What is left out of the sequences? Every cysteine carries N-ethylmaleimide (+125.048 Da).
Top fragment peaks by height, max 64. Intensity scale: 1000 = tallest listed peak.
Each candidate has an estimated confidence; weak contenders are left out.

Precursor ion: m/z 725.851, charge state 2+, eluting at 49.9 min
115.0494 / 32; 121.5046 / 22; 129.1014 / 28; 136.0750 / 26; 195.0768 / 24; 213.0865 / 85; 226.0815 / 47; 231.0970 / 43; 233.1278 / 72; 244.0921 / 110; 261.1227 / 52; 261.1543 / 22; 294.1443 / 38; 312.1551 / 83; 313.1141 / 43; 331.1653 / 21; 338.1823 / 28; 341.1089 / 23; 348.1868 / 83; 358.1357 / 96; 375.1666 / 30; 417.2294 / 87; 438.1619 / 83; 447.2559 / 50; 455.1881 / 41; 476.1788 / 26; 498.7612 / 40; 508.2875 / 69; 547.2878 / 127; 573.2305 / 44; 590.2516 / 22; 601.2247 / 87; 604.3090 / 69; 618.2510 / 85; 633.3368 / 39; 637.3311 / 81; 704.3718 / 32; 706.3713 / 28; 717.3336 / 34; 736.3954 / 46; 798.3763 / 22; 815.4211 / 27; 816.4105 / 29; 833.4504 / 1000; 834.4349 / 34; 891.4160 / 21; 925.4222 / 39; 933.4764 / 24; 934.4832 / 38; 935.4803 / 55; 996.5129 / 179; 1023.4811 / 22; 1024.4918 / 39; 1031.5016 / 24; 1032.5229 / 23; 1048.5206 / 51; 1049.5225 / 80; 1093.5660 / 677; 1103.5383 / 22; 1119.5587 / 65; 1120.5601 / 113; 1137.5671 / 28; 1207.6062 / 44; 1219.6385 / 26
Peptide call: GGENPYPVEGIYR
Conf.: 99%
Modifications: none
Explained intensity: 68%
Bond coverage: 9 of 12
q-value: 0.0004
Neutral mass: 1449.687 Da
Stretches of unproven order: G10-I11, Y12-R13
Peaks accounted for: 833.4504 y7; 1093.5660 y9; 996.5129 y8; 547.2878 y9^2; 244.0921 b3; 358.1357 b4; 417.2294 y7^2; 601.2247 b6-NH3; 618.2510 b6; 438.1619 b5-NH3; 637.3311 y5; 233.1278 int PY-CO; 604.3090 y10^2; 508.2875 y4; 261.1227 int PY; 226.0815 b3-H2O; 736.3954 y6; 1207.6062 y10; 455.1881 b5; 498.7612 y8^2; 717.3336 p-NH3^2; 115.0494 b2; 375.1666 int NPY; 338.1823 y2; 136.0750 Y immonium; 341.1089 b4-NH3

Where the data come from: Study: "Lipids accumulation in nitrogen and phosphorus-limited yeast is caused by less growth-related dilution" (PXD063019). Organisms in this study: Yarrowia lipolytica and Rhodotorula toruloides. Recorded for this sample: strain: IFO0880; material: cells; method: label-free data-dependent acquisition, Orbitrap Fusion Lumos. Peptides were generated by digestion with trypsin. The peptide ions were fragmented by HCD.